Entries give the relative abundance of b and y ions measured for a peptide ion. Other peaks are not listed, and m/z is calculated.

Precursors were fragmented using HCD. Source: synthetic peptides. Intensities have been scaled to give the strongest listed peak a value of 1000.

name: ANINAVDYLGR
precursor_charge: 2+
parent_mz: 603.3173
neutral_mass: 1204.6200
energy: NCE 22
peakList:
  175.119: 29  # y1
  186.087: 752  # b2
  232.140: 206  # y2
  299.171: 327  # b3
  345.224: 106  # y3
  413.214: 158  # b4
  454.235: 10  # y8++
  484.251: 258  # b5
  508.288: 162  # y4
  567.799: 54  # y10++
  583.320: 135  # b6
  623.315: 761  # y5
  698.347: 49  # b7
  722.383: 708  # y6
  793.420: 529  # y7
  861.410: 35  # b8
  907.463: 1000  # y8
  974.494: 38  # b9
  1020.547: 269  # y9

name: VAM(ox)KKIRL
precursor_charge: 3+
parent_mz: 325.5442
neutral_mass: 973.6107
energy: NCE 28
peakList:
  171.113: 24  # b2
  288.203: 72  # y2
  329.242: 136  # y5++
  401.287: 222  # y3
  402.760: 236  # y6++
  438.278: 1000  # y7++
  529.382: 395  # y4
  657.477: 453  # y5

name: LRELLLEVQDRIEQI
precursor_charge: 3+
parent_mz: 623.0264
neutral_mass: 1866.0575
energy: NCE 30
peakList:
  132.102: 228  # y1
  260.160: 83  # y2
  313.205: 17  # b5++
  369.747: 39  # b6++
  399.235: 34  # b3
  434.269: 68  # b7++
  483.803: 17  # b8++
  500.775: 15  # y8++
  512.319: 71  # b4
  625.403: 333  # b5
  658.388: 29  # y5
  683.396: 260  # b11++
  738.487: 248  # b6
  739.938: 140  # b12++
  773.415: 172  # y6
  804.459: 1000  # b13++
  867.530: 584  # b7
  868.489: 839  # b14++
  901.474: 300  # y7
  966.598: 97  # b8
  1000.542: 103  # y8
  1129.585: 48  # y9
  1209.684: 19  # b10

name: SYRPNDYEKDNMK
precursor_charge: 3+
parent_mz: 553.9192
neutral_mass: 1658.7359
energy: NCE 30
peakList:
  147.113: 346  # y1
  367.167: 173  # b6++
  392.196: 114  # y3
  407.204: 161  # b3
  464.216: 384  # y7++
  507.223: 212  # y4
  618.299: 123  # b5
  627.277: 235  # y10++
  634.781: 210  # b10++
  635.318: 446  # y5
  691.802: 222  # b11++
  705.328: 125  # y11++
  733.326: 1000  # b6
  757.322: 211  # b12++
  764.361: 416  # y6
  786.859: 104  # y12++
  896.390: 200  # b7
  1025.432: 348  # b8

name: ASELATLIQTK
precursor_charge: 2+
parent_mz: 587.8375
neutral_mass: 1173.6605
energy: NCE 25
peakList:
  147.113: 41  # y1
  159.076: 149  # b2
  248.160: 102  # y2
  288.119: 400  # b3
  352.221: 10  # y6++
  376.219: 188  # y3
  387.740: 10  # y7++
  401.203: 237  # b4
  444.282: 16  # y8++
  472.240: 135  # b5
  489.303: 336  # y4
  508.803: 40  # y9++
  552.319: 26  # y10++
  573.288: 47  # b6
  602.387: 241  # y5
  686.372: 39  # b7
  703.435: 768  # y6
  774.472: 1000  # y7
  799.456: 27  # b8
  887.556: 396  # y8
  927.515: 8  # b9
  1016.599: 125  # y9
  1028.562: 10  # b10
  1103.631: 16  # y10

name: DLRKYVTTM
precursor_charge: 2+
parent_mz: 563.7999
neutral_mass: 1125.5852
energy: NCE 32
peakList:
  150.058: 646  # y1
  251.106: 1000  # y2
  385.219: 97  # b3
  388.227: 173  # b6++
  438.751: 159  # b7++
  489.274: 312  # b8++
  506.286: 863  # y8++
  676.378: 385  # b5
  775.446: 971  # b6
  876.494: 565  # b7

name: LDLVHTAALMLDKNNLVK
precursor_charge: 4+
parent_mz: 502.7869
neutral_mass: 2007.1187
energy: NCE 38
peakList:
  147.113: 997  # y1
  229.118: 1000  # b2
  246.181: 458  # y2
  289.668: 23  # b5++
  294.179: 13  # y5++
  358.227: 136  # y6++
  359.265: 62  # y3
  411.229: 14  # b8++
  415.740: 119  # y7++
  472.282: 135  # y8++
  473.308: 171  # y4
  523.292: 155  # y14+++
  537.802: 152  # y9++
  578.330: 58  # b5
  587.351: 478  # y5
  594.344: 162  # y10++
  621.345: 53  # b17+++
  629.863: 76  # y11++
  665.382: 69  # y12++
  679.377: 56  # b6
  711.395: 63  # b13++
  715.446: 448  # y6
  715.905: 140  # y13++
  750.414: 81  # b7
  768.416: 14  # b14++
  784.435: 113  # y14++
  821.452: 738  # b8
  825.438: 18  # b15++
  830.473: 777  # y7
  943.557: 525  # y8
  1065.576: 82  # b10
  1074.598: 244  # y9
  1187.682: 58  # y10
  1258.719: 59  # y11
  1329.756: 54  # y12
  1430.804: 39  # y13